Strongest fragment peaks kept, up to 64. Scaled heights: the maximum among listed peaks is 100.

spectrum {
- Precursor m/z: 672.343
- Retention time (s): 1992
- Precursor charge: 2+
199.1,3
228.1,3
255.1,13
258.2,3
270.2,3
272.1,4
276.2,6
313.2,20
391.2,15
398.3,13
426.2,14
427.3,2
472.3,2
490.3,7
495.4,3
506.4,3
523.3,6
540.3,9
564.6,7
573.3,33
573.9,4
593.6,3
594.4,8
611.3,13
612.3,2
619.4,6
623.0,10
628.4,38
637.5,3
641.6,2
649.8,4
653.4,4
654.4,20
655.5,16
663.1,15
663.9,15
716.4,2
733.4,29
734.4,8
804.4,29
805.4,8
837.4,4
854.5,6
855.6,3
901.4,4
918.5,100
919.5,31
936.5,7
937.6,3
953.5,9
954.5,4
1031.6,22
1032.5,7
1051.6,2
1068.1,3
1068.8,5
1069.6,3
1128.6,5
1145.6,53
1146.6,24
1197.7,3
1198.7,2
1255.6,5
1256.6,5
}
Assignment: VVNINANEVDEK (0.99)
Modified residues: none
Formula: C56H94N16O22
Calculated mass: 1342.6729 Da
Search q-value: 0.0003
Protein: Aminotransferase (CD630_25150, Q182K1)
Position in protein: 226-237
Residues the ladder does not order: none
Assignments:
918.5: y8
1145.6: y10
573.3: y10²⁺
919.5: y8+i
733.4: y6
804.4: y7
1146.6: y10+i
1031.6: y9
313.2: b3
391.2: y3
663.1: precursor-H2O²⁺
426.2: b4
611.3: b6
398.3: a4
623.0: y11²⁺
953.5: b9
540.3: b5
805.4: y7+i
594.4: b6-NH3
734.4: y6+i
1032.5: y9+i
936.5: b9-NH3
490.3: y4
523.3: b5-NH3
619.4: y5
854.5: b8
276.2: y2
1128.6: y10-NH3
901.4: y8-NH3
954.5: b9+i
837.4: b8-NH3
258.2: y2-H2O
199.1: b2
1197.7: b11
855.6: b8+i
937.6: b9-NH3+i
1198.7: b11+i
427.3: b4+i
1051.6: b10-NH3
716.4: y6-NH3
612.3: b6+i
472.3: y4-H2O

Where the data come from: Sample: Clostridioides difficile 630. Sample conditions: strain: 630Δerm; material: cells; extract: cytosolic protein fraction; medium: brain heart infusion (BHI) complex medium; time: late exponential phase; internal standard: 15N-labelled cells grown on 15N-CDCM. Digestion protease: trypsin. Instrument used: LTQ Orbitrap Velos. Fragmentation used: CID. Fragment masses are of low resolution, good to about 0.5 m/z.